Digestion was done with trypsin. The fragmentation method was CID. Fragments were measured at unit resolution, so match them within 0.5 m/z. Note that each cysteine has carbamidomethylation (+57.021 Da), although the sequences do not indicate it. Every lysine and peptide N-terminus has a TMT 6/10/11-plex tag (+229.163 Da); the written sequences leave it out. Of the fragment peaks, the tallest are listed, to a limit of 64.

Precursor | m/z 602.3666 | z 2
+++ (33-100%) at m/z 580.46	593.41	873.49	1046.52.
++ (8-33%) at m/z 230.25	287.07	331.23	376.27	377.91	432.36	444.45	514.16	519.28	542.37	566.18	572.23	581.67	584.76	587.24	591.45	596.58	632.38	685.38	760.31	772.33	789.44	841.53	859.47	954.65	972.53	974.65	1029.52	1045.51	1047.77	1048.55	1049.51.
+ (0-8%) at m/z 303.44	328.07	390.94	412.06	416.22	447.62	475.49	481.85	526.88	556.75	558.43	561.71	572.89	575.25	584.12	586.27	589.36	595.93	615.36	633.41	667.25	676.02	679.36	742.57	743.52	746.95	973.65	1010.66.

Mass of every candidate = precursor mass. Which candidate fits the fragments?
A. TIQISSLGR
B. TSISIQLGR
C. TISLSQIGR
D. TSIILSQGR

A.

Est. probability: 0.99
Ions assigned: 328.07: y3-NH3 | 331.23: b1 | 416.22: a2 | 432.36: y4 | 519.28: y5 | 572.23: b3 | 593.41: p-H2O^2 | 615.36: y6-NH3 | 632.38: y6 | 633.41: y6 isotope | 685.38: b4 | 760.31: y7 | 772.33: b5 | 841.53: b6-H2O | 859.47: b6 | 873.49: y8 | 954.65: b7-H2O | 972.53: b7 | 973.65: b7 isotope | 1029.52: b8